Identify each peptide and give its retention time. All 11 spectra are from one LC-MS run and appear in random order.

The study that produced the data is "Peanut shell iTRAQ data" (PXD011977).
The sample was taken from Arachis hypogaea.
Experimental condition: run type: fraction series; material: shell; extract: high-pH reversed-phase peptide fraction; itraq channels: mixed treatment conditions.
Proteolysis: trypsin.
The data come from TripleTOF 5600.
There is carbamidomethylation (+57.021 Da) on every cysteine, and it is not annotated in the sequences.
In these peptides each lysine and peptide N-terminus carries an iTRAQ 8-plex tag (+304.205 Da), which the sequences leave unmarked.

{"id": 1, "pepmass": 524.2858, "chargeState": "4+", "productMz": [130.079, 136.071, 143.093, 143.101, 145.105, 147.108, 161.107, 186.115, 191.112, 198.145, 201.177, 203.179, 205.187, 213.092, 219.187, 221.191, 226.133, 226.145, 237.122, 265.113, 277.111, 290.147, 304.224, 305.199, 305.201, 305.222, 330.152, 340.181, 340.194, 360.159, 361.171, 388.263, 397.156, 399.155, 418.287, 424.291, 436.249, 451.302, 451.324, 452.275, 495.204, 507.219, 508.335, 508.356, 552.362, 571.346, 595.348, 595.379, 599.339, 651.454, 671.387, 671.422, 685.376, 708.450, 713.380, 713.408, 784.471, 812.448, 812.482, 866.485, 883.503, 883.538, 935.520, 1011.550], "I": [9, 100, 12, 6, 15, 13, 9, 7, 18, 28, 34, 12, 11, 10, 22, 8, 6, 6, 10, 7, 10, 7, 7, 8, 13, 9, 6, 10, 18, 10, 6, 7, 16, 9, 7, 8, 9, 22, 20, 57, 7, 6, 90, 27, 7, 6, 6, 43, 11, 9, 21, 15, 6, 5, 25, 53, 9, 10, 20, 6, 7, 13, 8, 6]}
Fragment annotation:
- y1+, 451.324
- y2+, 508.335
- y3+, 671.387
- y5+, 935.520
- b1+, 452.275
- b2+, 599.339
- b3+, 713.380
- b4+, 812.448
- b5+, 883.503
- b5-NH3+, 866.485
- a1+, 424.291
- a2+, 571.346
- a3+, 685.376
- imm Y, 136.071
Candidates: {"FFNVAFETYYGK": "99%"}
Retention time: 52.0 min

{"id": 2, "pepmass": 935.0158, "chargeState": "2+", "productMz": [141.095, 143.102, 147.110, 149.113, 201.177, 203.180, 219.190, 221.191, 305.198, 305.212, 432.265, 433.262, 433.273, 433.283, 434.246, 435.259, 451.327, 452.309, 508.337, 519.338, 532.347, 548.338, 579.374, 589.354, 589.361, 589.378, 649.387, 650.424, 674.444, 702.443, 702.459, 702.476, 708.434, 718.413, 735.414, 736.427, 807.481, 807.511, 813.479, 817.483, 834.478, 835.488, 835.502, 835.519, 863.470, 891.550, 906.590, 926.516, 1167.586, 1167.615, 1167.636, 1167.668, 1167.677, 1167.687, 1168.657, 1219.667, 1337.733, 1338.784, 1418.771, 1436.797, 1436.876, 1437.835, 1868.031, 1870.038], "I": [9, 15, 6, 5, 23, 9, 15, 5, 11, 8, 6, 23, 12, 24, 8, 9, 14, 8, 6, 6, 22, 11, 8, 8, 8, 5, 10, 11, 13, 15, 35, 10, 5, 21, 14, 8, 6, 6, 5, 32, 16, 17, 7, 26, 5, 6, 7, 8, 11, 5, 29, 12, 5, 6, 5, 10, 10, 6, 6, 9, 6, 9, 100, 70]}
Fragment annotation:
- y1+, 451.327
- y2+, 579.374
- y3+, 650.424
- y4+, 813.479
- y7+, 1167.636
- y9+, 1337.733
- y10+, 1436.797
- b1+, 433.273
- b2+, 532.347
- b3+, 589.361
- b4+, 702.443
- b8+, 1219.667
- b10+, 1418.771
- p-NH3++, 926.516
- tag ion, 305.212
Candidates: {"QVGLPQEYAQK": "99%"}
Retention time: 13.8 min

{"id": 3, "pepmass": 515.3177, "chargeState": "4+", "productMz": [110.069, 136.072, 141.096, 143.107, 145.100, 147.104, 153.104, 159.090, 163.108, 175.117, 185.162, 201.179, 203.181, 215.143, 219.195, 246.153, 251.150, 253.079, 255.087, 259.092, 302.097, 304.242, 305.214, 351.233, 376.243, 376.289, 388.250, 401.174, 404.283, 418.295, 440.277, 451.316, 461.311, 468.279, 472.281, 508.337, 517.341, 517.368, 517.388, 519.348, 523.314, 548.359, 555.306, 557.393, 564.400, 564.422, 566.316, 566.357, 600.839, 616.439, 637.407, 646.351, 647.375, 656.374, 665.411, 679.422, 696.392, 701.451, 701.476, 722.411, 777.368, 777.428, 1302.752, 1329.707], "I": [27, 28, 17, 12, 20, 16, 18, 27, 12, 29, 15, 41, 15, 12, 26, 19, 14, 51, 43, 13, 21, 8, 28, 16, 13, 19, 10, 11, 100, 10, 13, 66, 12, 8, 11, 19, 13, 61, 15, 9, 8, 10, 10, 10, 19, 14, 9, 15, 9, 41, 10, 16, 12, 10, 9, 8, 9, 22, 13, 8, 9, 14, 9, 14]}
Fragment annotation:
- y1+, 451.316
- y2+, 564.400
- y3+, 701.451
- y3++, 351.233
- y8++, 600.839
- y9+, 1329.707
- b1+, 404.283
- b2+, 517.368
- b3+, 616.439
- y9-H2O++, 656.374
- a1+, 376.289
- int(EDG), 302.097
- imm H, 110.069
- tag ion, 305.214
Candidates: {"VLVIEDGEVVHLK": "99%"}
Retention time: 31.9 min

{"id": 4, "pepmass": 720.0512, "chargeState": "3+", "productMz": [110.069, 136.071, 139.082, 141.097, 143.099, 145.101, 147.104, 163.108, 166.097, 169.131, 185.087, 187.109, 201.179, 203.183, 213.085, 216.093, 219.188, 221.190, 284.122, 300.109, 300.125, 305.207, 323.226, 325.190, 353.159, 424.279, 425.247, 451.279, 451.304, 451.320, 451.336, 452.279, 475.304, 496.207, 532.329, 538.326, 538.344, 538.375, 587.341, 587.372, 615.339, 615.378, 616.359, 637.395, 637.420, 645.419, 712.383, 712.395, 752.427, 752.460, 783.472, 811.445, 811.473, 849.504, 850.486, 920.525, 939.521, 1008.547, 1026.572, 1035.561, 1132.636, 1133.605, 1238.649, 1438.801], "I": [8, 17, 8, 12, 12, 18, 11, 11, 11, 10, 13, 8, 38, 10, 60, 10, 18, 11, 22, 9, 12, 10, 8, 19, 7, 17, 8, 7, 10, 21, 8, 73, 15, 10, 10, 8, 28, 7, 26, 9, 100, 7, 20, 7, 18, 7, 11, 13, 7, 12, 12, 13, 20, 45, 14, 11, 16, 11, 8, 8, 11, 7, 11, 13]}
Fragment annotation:
- y1+, 451.320
- y2+, 538.344
- y3+, 637.420
- y4+, 752.460
- y5+, 849.504
- y5++, 425.247
- y6+, 920.525
- y7+, 1035.561
- y8+, 1132.636
- b1+, 452.279
- b2+, 615.339
- b3+, 712.395
- b4+, 811.473
- b5+, 939.521
- b6+, 1026.572
- b8+, 1238.649
- b6-H2O+, 1008.547
- a1+, 424.279
- a2+, 587.341
- a4+, 783.472
- int(VS), 187.109
- int(PD), 213.085
- int(PDA), 284.122
- int(PVQ), 325.190
- int(PDAPD), 496.207
Candidates: {"FYPVQSPDAPDVSK": "99%"}
Retention time: 22.2 min

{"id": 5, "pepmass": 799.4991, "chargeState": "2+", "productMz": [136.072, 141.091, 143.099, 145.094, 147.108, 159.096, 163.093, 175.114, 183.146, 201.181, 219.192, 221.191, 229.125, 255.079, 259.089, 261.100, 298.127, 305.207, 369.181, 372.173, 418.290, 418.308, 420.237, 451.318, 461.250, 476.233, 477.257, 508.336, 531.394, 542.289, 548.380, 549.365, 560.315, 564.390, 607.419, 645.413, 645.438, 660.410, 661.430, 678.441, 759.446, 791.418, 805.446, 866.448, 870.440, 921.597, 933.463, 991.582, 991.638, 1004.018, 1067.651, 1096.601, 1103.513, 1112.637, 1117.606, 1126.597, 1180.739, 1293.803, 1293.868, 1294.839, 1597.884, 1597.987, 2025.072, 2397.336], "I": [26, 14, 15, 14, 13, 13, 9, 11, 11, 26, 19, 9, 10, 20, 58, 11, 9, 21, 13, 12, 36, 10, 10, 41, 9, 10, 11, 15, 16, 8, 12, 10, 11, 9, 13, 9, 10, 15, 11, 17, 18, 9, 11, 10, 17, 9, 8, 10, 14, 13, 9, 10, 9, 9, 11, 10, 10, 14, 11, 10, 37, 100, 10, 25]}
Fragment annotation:
- y1+, 451.318
- y2+, 508.336
- y3+, 607.419
- y4+, 678.441
- y7+, 1067.651
- y8+, 1180.739
- b1+, 418.290
- y4-NH3+, 661.430
Candidates: {"ILEFIAVGK": "95%"}
Retention time: 53.1 min

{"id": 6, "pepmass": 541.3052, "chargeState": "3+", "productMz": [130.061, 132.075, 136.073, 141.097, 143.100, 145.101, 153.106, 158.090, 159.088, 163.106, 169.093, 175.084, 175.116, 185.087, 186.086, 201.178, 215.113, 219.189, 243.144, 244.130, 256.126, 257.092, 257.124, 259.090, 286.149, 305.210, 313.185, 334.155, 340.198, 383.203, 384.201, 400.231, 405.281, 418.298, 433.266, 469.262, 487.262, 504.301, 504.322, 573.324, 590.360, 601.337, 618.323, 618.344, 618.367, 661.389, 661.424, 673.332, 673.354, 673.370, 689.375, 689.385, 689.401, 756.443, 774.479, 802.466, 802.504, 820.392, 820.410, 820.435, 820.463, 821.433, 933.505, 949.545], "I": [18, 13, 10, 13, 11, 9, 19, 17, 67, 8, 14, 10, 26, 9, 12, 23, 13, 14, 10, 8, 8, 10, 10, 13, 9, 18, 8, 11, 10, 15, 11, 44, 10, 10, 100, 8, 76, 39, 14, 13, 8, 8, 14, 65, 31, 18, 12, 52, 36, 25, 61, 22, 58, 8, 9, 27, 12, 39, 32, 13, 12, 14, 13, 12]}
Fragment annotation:
- y1+, 175.116
- y4+, 400.231
- y5+, 487.262
- y5++, 244.130
- y6+, 673.332
- y7+, 820.410
- y8+, 933.505
- b1+, 433.266
- b2+, 504.301
- b3+, 618.344
- b4+, 689.385
- b5+, 802.466
- b6+, 949.545
- y1-NH3+, 158.090
- y2-NH3+, 215.113
- y3-NH3+, 286.149
- y4-NH3+, 383.203
- a1+, 405.281
- a3+, 590.360
- a4+, 661.389
- int(AN), 186.086
- int(SPA), 256.126
- int(ANA), 257.124
- int(FW), 334.155
- imm W, 159.088
- tag ion, 305.210
Candidates: {"QANALFWSPAGR": "99%"}
Retention time: 28.5 min

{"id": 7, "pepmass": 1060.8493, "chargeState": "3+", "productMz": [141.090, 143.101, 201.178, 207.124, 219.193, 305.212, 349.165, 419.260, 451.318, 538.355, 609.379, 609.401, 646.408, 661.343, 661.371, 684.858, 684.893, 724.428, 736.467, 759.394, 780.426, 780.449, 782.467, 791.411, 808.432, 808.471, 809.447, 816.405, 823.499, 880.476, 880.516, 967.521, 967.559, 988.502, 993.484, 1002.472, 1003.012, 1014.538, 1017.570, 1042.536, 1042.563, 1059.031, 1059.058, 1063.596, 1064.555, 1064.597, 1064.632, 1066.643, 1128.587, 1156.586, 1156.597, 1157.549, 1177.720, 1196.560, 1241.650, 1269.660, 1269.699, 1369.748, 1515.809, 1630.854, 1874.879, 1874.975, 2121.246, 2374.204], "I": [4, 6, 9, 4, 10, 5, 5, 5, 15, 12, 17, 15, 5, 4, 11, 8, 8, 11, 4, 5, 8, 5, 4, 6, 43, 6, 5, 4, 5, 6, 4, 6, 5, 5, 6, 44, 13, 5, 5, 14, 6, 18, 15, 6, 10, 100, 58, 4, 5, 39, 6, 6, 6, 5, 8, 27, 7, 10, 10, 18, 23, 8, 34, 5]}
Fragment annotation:
- y1+, 451.318
- y2+, 538.355
- y3+, 609.379
- y4+, 724.428
- y5+, 823.499
- y6+, 880.516
- y7+, 967.521
- y8+, 1064.597
- b1+, 419.260
- b4+, 661.371
- b5+, 808.432
- b7+, 1042.536
- b8+, 1156.586
- b9+, 1269.660
- b10++, 684.858
- b11+, 1515.809
- b12+, 1630.854
- b14+, 1874.879
- b15++, 1002.472
- b16++, 1059.031
- b5-NH3+, 791.411
- b15-H2O++, 993.484
- a8+, 1128.587
- int(PHN), 349.165
- tag ion, 305.212
Candidates: {"NNAGFPHNIVFDEDEIPSGVDASK": "99%"}
Retention time: 32.8 min

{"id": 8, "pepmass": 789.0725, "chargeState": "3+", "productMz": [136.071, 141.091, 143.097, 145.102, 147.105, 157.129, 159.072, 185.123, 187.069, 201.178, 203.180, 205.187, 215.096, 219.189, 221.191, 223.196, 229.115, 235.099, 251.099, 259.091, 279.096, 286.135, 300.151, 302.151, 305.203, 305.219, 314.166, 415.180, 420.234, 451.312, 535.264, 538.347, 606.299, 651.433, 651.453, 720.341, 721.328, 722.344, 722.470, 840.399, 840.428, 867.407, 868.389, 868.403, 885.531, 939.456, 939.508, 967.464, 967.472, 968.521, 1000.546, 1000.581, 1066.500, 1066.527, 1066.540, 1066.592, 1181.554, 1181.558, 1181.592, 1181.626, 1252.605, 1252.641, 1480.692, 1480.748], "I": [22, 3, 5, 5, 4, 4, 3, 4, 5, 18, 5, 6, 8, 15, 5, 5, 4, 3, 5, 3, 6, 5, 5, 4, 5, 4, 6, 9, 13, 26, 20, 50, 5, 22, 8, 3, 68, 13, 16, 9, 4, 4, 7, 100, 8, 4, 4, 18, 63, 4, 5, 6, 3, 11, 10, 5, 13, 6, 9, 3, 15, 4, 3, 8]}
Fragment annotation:
- y1+, 451.312
- y2+, 538.347
- y3+, 651.433
- y4+, 722.470
- y5+, 885.531
- y6+, 1000.546
- b1+, 420.234
- b2+, 535.264
- b3+, 606.299
- b4+, 721.328
- b5+, 868.403
- b6+, 967.464
- b7+, 1066.540
- b8+, 1181.558
- b9+, 1252.605
- b11+, 1480.692
- a5+, 840.399
- int(DA), 187.069
- int(DY-CO), 251.099
- int(DY), 279.096
- int(DALD), 415.180
Candidates: {"DDADFVVDALDYAISK": "99%"}
Retention time: 57.0 min

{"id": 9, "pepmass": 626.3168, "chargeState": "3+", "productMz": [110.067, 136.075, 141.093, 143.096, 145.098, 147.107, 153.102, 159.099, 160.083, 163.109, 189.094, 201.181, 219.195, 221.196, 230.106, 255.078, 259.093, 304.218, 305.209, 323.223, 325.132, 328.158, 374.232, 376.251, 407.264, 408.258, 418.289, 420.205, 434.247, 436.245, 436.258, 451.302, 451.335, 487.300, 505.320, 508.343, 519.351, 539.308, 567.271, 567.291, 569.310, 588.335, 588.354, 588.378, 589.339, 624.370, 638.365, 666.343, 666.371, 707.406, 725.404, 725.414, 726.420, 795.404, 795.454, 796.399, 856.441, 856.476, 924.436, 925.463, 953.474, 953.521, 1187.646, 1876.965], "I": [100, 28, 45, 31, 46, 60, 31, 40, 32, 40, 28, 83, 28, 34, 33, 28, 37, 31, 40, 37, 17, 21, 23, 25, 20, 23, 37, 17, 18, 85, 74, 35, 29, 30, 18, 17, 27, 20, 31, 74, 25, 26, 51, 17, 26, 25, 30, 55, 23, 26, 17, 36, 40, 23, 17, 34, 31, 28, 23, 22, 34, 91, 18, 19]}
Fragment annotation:
- y4+, 487.300
- y5+, 588.354
- y6+, 725.404
- y7+, 856.441
- b1+, 436.258
- b2+, 567.291
- b3+, 666.371
- b4+, 795.404
- b5+, 924.436
- y6-H2O+, 707.406
- y7-NH3++, 420.205
- a1+, 408.258
- a2+, 539.308
- a3+, 638.365
Candidates: {"MMVEEPMHTQIAR": "99%"}
Retention time: 16.1 min

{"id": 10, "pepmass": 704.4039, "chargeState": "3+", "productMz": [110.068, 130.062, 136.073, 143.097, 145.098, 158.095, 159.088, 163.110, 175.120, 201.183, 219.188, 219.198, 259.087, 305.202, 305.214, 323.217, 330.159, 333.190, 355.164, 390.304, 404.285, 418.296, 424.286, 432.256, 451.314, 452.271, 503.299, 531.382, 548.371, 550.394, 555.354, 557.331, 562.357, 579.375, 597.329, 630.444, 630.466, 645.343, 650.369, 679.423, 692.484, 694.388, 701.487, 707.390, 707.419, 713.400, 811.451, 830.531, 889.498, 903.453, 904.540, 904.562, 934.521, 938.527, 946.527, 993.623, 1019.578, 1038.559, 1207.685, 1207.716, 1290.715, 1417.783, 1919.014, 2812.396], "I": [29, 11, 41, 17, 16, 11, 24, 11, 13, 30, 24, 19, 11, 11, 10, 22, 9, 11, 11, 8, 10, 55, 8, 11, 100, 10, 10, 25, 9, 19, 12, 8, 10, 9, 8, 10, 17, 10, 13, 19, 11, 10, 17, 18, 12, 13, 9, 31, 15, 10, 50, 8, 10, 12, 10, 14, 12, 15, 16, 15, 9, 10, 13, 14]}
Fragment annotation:
- y1+, 451.314
- y2+, 550.394
- y3+, 679.423
- y5+, 904.540
- y6+, 1019.578
- b1+, 418.296
- b2+, 531.382
- b3+, 630.444
- b4+, 701.487
- b5+, 830.531
- b8+, 1207.685
- a1+, 390.304
- int(PQE), 355.164
- imm Y, 136.073
- tag ion, 305.214
Candidates: {"LLVAEYVDPQEVK": "99%"}
Retention time: 38.7 min

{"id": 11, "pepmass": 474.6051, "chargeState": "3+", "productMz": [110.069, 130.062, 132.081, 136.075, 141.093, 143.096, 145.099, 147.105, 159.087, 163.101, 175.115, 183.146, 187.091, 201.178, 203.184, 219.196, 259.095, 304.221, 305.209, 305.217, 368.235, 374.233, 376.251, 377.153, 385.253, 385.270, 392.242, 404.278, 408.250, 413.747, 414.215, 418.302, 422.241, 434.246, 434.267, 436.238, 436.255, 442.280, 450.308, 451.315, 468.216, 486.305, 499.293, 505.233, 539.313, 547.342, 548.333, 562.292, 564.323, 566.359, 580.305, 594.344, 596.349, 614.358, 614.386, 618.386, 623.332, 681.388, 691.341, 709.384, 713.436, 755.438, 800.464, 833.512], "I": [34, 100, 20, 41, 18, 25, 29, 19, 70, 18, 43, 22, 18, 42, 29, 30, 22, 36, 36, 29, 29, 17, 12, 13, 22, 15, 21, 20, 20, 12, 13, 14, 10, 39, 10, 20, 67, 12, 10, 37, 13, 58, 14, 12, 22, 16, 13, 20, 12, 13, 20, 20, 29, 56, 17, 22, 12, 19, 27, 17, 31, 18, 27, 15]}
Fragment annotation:
- y3+, 385.253
- y4+, 486.305
- y5+, 614.358
- y6+, 713.436
- y7+, 800.464
- b1+, 436.255
- y3-NH3+, 368.235
- y5-H2O+, 596.349
- b3-H2O+, 691.341
- a2+, 594.344
Candidates: {"MWSVQTPLR": "99%"}
Retention time: 27.8 min